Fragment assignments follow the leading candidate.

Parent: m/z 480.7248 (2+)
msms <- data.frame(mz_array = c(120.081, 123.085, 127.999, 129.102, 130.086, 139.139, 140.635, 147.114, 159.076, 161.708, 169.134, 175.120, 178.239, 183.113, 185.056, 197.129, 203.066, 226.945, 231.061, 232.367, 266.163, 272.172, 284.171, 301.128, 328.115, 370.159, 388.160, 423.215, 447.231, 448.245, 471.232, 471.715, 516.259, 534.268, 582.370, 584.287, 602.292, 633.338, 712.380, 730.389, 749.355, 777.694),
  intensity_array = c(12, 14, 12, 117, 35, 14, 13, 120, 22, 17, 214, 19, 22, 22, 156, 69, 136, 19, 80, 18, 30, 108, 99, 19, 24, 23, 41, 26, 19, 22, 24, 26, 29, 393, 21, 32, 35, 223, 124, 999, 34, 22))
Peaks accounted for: y1 +K 147.114, y2 +H 284.171, y3 +Y 447.231, y4 +S 534.268, y5 +V 633.338, y6 +P 730.389, y7++ +D 423.215, b2 +DD 231.061, b3 +P 328.115, y1-H2O 129.102, y1-NH3 130.086, y2-H2O 266.163, y4-H2O 516.259, y6-H2O 712.380, a2 203.066, p-H2O++ 471.715, int. PV-CO 169.134, int. PV 197.129, int. YH 301.128, int. SYH 388.160, int. PVSYH 584.287
Leading candidate: DDPVSYHK - 99%
Monoisotopic mass: 959.4349 Da
Matched intensity: 81%
Bonds covered: 7 of 7
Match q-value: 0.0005

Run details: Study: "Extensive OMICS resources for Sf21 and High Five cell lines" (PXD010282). Organisms in this study: Spodoptera frugiperda and Trichoplusia ni. Digestion protease: trypsin. Where isotope peaks gave a fragment's charge, it was converted to its singly charged m/z.